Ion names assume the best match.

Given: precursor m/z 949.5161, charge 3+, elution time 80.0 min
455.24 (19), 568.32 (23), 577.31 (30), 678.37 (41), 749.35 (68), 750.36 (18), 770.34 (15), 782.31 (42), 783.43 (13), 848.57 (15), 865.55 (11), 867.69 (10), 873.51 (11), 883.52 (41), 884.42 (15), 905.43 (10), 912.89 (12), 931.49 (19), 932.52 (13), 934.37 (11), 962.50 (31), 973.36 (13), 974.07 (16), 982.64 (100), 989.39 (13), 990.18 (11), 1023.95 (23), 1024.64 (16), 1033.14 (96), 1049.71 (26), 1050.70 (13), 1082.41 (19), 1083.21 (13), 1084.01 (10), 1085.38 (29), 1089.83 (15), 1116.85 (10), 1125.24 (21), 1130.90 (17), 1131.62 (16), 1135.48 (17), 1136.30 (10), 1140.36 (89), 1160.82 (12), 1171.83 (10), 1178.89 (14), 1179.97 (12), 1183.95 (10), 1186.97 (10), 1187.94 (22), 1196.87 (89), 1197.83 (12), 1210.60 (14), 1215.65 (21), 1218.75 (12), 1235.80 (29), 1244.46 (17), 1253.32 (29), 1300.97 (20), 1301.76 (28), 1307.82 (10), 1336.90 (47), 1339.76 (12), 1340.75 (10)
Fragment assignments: 577.31 (y5); 678.37 (y6); 749.35 (y7); 848.57 (y8); 905.43 (y9); 962.50 (y10); 1210.60 (y12); 770.34 (y15^2); 982.64 (y19^2); 1033.14 (y20^2); 1140.36 (y22^2); 1196.87 (y23^2); 1253.32 (y24^2); 455.24 (b4); 568.32 (b5); 782.31 (b7); 883.52 (b8); 1307.82 (b12); 1049.71 (b20^2); 1336.90 (b26^2); 750.36 (y7 isotope); 783.43 (b7 isotope); 884.42 (b8 isotope)
Top candidate: DLLLLDVTPLTLSIETM(ox)GGVATGMITR (secure, 99%)
PTMs: oxidation on M17
Calculated mass: 2845.5181 Da
Mass error: +2.9 ppm
Intensity explained: 59%
Precursor neutral mass: 2845.526 Da

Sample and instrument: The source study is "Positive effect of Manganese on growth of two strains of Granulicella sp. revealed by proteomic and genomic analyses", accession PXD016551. The biological source of the sample is Granulicella sp. Sample details: strain: WH15; genome: CP042596; material: cells (cytosolic protein extract); time: day 4 of growth; medium: PSYL5 medium. Digestion of the proteins employed trypsin. Precursors were fragmented using CID; instrument: LTQ Orbitrap Velos. Low-resolution MS/MS; allow 0.5 m/z on fragment masses.